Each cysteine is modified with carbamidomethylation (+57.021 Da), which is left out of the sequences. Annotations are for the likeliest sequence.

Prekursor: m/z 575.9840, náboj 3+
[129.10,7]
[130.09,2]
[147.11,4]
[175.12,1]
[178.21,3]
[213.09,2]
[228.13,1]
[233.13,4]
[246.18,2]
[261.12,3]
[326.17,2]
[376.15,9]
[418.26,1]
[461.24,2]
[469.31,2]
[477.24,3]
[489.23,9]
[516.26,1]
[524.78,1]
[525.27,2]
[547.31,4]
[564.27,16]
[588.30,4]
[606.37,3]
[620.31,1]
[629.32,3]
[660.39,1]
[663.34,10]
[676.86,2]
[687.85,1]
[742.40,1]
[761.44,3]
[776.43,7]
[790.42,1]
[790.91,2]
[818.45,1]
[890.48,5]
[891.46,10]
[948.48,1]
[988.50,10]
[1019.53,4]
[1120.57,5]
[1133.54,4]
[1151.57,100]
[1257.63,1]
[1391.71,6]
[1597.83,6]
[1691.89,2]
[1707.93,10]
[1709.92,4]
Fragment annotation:
129.10,y1-H2O
1391.71,b12-H2O
1597.83,y14
1120.57,y10
890.48,y8
147.11,y1
547.31,y5
1019.53,y9
606.37,b5
761.44,y7
629.32,y11^2+
469.31,b4
130.09,y1-NH3
790.91,y14-NH3^2+
676.86,y12-H2O^2+
525.27,b9-NH3^2+
246.18,y2
818.45,b7-H2O
1257.63,y11
418.26,y4
660.39,y6
524.78,b9-H2O^2+
790.42,b14^2+
948.48,b8-NH3
742.40,y13^2+
620.31,y11-H2O^2+
Best match: KNILHTEETIETAVK
Certainty: very strong, 99%
Next best: n/a
Modifications: none
Calculated mass: 1724.9309 Da
Precursor mass error: -0.4 ppm
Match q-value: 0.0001
Precursor neutral mass: 1724.930 Da

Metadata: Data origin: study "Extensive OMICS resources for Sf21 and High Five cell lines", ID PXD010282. Species listed for the study: Spodoptera frugiperda and Trichoplusia ni. Experimental condition: strain: High Five; material: cells; extract: tryptic peptides, high pH reversed-phase prefractionated; method: MaxQuant Andromeda peak list, HCD FTMS. Digestion enzyme: trypsin. The software merged each recognised isotope cluster into one peak at charge 1.